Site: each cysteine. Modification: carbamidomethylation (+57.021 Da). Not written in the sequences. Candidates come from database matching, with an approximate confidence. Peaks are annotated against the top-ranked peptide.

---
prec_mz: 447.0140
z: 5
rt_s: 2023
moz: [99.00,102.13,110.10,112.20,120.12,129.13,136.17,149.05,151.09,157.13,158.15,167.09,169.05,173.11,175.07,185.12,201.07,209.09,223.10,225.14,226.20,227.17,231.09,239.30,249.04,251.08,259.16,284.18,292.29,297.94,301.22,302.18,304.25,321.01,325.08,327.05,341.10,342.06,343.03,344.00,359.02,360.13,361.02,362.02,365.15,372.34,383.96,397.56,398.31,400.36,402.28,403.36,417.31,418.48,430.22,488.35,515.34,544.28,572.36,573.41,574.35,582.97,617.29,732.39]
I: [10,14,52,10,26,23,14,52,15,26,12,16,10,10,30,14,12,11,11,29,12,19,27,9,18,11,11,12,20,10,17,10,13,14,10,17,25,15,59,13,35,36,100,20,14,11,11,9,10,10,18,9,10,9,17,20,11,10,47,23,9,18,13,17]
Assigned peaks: {"175.07": "y1 +R", "732.39": "y5", "301.22": "b3 +GSR", "400.36": "b4 +V", "515.34": "b5 +N(+0.98)", "572.36": "y4 or b6", "110.10": "immonium H", "120.12": "immonium F", "136.17": "immonium Y"}
First choice: GSRVN(+0.98)GLPSPTHSAHCSFYR (confidence 35%)

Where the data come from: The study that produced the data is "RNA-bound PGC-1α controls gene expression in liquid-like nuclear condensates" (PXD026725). Source organism: Mus musculus. Proteins were proteolysed with trypsin. MS2 resolution: low (0.5 m/z tolerance).